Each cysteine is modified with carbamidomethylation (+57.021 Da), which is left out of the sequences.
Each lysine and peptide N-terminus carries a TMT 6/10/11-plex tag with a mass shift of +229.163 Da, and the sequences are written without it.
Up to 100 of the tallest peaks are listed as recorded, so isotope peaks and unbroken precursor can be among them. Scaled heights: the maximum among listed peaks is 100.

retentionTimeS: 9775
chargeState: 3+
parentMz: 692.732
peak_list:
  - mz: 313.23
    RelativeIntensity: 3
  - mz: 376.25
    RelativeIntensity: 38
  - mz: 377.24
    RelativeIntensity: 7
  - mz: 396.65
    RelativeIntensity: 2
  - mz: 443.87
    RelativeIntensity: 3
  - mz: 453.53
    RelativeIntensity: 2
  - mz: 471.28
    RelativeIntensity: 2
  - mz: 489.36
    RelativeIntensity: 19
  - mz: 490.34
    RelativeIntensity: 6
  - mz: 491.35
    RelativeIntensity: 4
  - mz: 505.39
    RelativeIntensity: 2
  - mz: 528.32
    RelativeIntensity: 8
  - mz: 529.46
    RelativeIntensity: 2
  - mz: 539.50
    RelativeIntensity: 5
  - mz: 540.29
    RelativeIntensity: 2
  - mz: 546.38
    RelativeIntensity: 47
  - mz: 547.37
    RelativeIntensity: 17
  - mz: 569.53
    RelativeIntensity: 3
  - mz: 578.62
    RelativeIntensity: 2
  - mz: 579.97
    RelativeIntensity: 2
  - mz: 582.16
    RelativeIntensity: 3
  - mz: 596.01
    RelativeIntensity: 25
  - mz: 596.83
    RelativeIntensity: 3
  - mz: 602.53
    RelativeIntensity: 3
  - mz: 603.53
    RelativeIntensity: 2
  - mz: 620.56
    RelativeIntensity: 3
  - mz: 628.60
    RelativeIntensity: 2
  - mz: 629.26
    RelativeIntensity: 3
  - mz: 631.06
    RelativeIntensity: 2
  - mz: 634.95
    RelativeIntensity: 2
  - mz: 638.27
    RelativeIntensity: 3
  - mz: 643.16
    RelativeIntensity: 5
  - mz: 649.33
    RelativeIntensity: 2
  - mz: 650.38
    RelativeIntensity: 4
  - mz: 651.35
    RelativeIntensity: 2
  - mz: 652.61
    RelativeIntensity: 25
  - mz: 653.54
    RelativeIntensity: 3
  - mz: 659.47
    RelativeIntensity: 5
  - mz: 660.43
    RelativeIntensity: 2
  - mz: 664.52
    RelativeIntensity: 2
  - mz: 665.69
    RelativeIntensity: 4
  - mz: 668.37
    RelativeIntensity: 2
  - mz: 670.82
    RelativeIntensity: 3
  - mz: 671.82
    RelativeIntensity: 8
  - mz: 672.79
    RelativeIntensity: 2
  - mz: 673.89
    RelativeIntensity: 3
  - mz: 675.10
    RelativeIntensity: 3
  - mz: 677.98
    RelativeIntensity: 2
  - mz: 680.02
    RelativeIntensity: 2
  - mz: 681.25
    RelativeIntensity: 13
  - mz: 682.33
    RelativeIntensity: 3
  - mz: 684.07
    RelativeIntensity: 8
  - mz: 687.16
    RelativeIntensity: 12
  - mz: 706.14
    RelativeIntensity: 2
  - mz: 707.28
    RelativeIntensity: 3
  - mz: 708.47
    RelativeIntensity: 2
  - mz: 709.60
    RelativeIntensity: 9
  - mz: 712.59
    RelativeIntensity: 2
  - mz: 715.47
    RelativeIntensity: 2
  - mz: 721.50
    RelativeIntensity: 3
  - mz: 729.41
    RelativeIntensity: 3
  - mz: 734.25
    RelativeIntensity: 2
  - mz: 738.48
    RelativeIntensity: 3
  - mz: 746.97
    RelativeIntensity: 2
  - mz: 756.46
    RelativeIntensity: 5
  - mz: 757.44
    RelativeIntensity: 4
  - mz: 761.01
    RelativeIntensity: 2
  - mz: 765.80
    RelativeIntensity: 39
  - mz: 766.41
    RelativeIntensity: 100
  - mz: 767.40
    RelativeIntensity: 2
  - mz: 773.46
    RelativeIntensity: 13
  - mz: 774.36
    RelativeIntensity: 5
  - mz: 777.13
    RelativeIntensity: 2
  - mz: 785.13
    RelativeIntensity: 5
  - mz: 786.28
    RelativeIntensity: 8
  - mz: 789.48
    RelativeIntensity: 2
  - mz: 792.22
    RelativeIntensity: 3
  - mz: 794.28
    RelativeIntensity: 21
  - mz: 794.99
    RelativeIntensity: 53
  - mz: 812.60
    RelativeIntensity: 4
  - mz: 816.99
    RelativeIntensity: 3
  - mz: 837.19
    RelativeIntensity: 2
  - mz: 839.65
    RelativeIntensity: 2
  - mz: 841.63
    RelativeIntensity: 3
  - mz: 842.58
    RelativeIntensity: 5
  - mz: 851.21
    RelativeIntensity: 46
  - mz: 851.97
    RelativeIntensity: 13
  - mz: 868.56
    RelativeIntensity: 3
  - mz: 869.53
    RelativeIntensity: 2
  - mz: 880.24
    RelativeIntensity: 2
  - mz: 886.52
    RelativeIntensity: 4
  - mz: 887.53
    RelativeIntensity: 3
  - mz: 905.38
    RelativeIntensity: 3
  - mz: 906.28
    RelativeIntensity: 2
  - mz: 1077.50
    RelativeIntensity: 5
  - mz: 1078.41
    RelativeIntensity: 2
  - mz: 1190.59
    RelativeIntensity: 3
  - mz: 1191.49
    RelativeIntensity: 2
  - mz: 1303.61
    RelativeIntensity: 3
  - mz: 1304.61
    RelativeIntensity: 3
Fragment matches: 376.25 y1, 377.24 y1 isotope, 489.36 y2, 490.34 y2 isotope, 546.38 y3, 547.37 y3 isotope, 596.01 b9²⁺, 652.61 b10²⁺, 659.47 y4, 660.43 y4 isotope, 687.16 prec-H2O³⁺, 709.60 b11²⁺, 765.80 b12²⁺, 773.46 y5, 792.22 b5, 794.28 b13²⁺, 851.21 b14²⁺, 886.52 y6, 905.38 b6, 1077.50 b8, 1078.41 b8 isotope, 1190.59 b9, 1191.49 b9 isotope, 1303.61 b10
Putative peptide: SAEQM(ox)IGDIINLGLK
Confidence in the match: firm, 99%
Chemical formula: C85[13C]8H160N20[15N]2O28S; Theoretical neutral mass: 2075.1702 Da; Bonds covered: 9 of 14; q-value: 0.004; Protein: Synemin (SYNM, O15061)

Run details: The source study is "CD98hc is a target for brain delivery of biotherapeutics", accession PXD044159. Organism(s): Homo sapiens. Cleaved with trypsin. Fragmentation: CID; instrument: Orbitrap Fusion. Expect fragment mass errors of up to 0.5 m/z.